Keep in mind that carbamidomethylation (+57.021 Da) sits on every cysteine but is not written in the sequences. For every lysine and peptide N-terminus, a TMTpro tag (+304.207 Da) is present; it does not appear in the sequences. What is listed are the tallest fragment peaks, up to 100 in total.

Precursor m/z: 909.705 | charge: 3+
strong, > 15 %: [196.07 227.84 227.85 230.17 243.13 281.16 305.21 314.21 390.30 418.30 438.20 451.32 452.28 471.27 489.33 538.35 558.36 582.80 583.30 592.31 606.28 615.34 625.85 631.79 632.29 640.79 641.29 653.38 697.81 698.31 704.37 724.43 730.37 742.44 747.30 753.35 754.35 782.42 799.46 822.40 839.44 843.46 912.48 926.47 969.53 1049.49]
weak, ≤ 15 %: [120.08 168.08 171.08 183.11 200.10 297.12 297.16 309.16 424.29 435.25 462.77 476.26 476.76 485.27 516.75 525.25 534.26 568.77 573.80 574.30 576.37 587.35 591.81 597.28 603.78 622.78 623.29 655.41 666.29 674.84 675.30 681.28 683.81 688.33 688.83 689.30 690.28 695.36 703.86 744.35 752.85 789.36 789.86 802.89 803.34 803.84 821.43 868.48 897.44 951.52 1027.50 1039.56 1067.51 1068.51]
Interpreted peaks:
b(3)	730.37
y(6)	926.47
y(5)	839.44
y(3)	653.38
y(2)	538.35
y(1)	451.32
b(1)	452.28
b(2)	615.34
b(4)	843.46
cleaved tag	305.21
b(5)-H3PO4	912.48
y(4)	782.42
b(6)-H3PO4	1027.50
a(1)	424.29
a(2)	587.35
immonium F	120.08
y(5)-H2O	821.43
y(7)	1039.56
Assignment: FYDLS[+79.9663]DS[+79.9663]DS[+79.9663]NLSGEDSK [0.98]
PTMs: phosphorylation on S5, phosphorylation on S7 and phosphorylation on S9; Formula: C94[13C]14H168N21[15N]4O50P3; Intensity explained: 30%; Bond coverage: 11 of 16; Protein match: ESF1 homolog (ESF1, Q9H501); Measured neutral mass: 2726.093 Da

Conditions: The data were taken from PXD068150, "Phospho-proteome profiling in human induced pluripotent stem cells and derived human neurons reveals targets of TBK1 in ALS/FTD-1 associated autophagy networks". Organism(s): Homo sapiens. Conditions of this sample: method: TMTpro 18-plex, Orbitrap HCD MS2. The protease used was trypsin. The peptide ions were fragmented by HCD.